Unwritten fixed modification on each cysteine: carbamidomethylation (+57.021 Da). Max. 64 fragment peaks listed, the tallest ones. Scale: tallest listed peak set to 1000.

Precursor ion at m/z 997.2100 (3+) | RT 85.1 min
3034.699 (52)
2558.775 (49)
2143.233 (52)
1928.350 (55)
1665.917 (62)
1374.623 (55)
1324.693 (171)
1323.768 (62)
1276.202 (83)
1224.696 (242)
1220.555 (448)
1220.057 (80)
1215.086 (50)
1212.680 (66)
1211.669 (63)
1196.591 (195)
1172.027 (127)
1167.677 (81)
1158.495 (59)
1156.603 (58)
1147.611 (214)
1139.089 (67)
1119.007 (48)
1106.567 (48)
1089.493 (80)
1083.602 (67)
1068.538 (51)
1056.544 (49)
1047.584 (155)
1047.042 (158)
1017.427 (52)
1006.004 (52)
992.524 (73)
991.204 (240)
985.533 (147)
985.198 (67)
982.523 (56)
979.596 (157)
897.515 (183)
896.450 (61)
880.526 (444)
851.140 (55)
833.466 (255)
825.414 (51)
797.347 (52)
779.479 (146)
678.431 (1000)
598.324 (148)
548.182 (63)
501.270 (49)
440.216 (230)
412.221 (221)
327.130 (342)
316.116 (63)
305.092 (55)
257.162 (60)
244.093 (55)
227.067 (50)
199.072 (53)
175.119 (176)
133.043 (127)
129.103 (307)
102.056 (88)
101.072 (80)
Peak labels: 175.12 is y1; 678.43 is y6; 779.48 is y7; 880.53 is y8; 979.60 is y9; 1167.68 is y11; 1224.70 is y12; 1323.77 is y13; 1665.92 is y17; 833.47 is y17²⁺; 897.52 is y18²⁺; 1047.58 is y21²⁺; 1147.61 is y23²⁺; 1211.67 is y24²⁺; 199.07 is b2; 327.13 is b3; 440.22 is b4; 825.41 is b7; 896.45 is b8; 1068.54 is b10; 1196.59 is b11; 1324.69 is b12; 1006.00 is b20²⁺; 1156.60 is b23²⁺; 257.16 is y2-NH3; 1047.04 is b21-NH3²⁺; 412.22 is a4; 991.20 is prec-H2O³⁺; 101.07 is Imm-Q; 102.06 is Imm-E
Top hit: (-17.03)-QSQIQKEATAQKPTGSVGSTVTTPPPLVR, 0.90
Molecular formula: C129H217N37O44
Theoretical neutral mass: 2988.5880 Da
Precursor error: +6.7 ppm
Bonds covered: 18 of 28
Protein: Transcriptional repressor p66-alpha (GATAD2A, Q86YP4)
Protein positions: 167-195
Organism: Homo sapiens
Measured neutral mass: 2988.608 Da
Residues whose order the peaks leave open: Q1-S2, T9-A10, P13-S16, S19-T20, P24-V28

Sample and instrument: In terms of species, the sample is from Homo sapiens. Conditions of this sample: strain: K562; material: cytoplasmic fraction; extract: total protein; method: nanoLC-MS/MS Q Exactive Plus, data-dependent. Digestion enzyme: trypsin. Precursors were fragmented using HCD.